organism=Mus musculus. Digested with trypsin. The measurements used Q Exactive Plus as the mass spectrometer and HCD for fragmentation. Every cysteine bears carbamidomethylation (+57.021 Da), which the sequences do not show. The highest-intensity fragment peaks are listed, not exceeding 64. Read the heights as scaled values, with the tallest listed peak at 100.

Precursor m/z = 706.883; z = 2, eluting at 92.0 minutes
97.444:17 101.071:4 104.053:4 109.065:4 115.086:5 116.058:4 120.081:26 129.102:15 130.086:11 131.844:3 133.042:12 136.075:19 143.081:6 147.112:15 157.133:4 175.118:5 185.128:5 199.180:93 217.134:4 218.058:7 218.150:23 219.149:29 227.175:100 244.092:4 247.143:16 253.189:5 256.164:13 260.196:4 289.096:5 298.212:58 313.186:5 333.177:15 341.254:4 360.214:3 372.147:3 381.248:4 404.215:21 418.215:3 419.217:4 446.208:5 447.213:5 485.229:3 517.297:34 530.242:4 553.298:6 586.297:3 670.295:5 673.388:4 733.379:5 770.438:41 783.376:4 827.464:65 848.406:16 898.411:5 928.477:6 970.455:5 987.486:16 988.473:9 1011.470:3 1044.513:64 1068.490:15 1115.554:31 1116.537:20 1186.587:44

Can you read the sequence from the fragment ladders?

Converting the precursor at m/z 706.883 (2+) to neutral mass gives 1411.751 Da.

y ladder (C-terminus first), start = water + proton (19.018):
y1 147.112: +128.094 = K
y2 218.150: +71.038 = A
y3 333.177: +115.027 = D
y4 404.215: +71.038 = A
y5 517.297: +113.082 = L/I
y 673.388: +156.091 = a gap consistent with R, or G + V
y 770.438: +97.050 = P
y 827.464: +57.026 = G
y 987.486: +160.022 = C(+57.02)
y 1044.513: +57.027 = G
y 1115.554: +71.041 = A
y 1186.587: +71.033 = A
From the last y ion to the intact peptide (MH+): 226.17 = maybe L/I + L/I

b series from the N-terminal end, starting value H+ (1.007):
b2 227.175: +226.168 = maybe L/I + L/I
b3 298.212: +71.037 = A
b 586.297: +288.085 = a gap consistent with C(+57.02) + Q

That gives <gap 226.168>AAGCGP<gap 156.091>LADAK; these steps do not settle the rest. Read L as L or I.

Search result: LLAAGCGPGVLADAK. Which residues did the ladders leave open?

LL accounts for the 226.168 gap (calc. 226.168).
GV accounts for the 156.091 gap (calc. 156.090).
Whole peptide: calculated 1411.749 Da, measured 1411.751.

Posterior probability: 99%
What each peak is:
| m/z | ion |
|---|---|
| 147.112 | y1 +K |
| 218.150 | y2 +A |
| 333.177 | y3 +D |
| 404.215 | y4 +A |
| 517.297 | y5 +L |
| 673.388 | y7 +GV |
| 770.438 | y8 +P |
| 827.464 | y9 +G |
| 987.486 | y10 +C |
| 1044.513 | y11 +G |
| 1115.554 | y12 +A |
| 1186.587 | y13 +A |
| 227.175 | b2 +LL |
| 298.212 | b3 +A |
| 586.297 | b6 +AGC |
| 129.102 | y1-H2O |
| 130.086 | y1-NH3 |
| 970.455 | y10-NH3 |
| 199.180 | a2 |
| 115.086 | internal AA-CO |
| 143.081 | internal AA |
| 157.133 | internal LA-CO |
| 185.128 | internal LA |
| 218.058 | internal GC |
| 256.164 | internal LAA |
| 289.096 | internal AGC |
| 313.186 | internal LAAG |
| 553.298 | internal PGVLAD |
| 133.042 | immonium C(cam) |